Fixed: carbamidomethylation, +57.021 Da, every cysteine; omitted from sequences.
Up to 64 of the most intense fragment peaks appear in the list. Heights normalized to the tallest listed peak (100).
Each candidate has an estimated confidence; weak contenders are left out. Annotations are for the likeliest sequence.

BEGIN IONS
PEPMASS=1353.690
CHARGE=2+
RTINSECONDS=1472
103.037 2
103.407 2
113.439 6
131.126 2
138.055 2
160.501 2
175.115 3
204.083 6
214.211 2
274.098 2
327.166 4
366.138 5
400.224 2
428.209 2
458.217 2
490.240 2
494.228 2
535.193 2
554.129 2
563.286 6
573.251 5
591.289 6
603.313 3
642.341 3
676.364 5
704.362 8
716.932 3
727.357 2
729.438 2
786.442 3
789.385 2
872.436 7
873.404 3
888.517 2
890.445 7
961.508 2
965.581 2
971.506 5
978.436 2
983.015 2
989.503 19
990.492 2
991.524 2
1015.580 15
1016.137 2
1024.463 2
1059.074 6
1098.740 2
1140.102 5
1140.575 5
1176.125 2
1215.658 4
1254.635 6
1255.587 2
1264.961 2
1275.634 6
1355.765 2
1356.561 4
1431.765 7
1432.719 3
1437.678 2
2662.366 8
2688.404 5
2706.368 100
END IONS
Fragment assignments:
internal PSAA 327.166
b5 428.209
b6 591.289
internal PSAAYL 603.313
a7 676.364
b7 704.362
y6 729.438
y7 786.442
b8-H2O 872.436
b8 890.445
a9 961.508
b9-H2O 971.506
b9 989.503
y9 1015.580
y21++ 1140.102
y11 1215.658
y24++ 1254.635
b13 1275.634
y13 1431.765
precursor 2706.368
Best hit: TPSAAYLWVGTGASEAEKTGAQELLR (90%)
Formula: C119H188N32O40 | Explained intensity: 61% | Backbone bonds with an ion: 11 of 25 | Source protein: Gelsolin (GSN, P06396) | Taxon: Homo sapiens | Precursor neutral mass: 2705.365 Da | Order not shown by the fragments: T1-P2, S3-A5, G10-A13, S14-E15, A16-E17, K18-T19, A21-R26

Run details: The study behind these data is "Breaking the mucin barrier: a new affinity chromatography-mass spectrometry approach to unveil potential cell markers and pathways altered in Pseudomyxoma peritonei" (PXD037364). The study's record names Homo sapiens and Trypanosoma cruzi cruzi. Protease used: trypsin. What were the spectra measured on? TripleTOF 6600.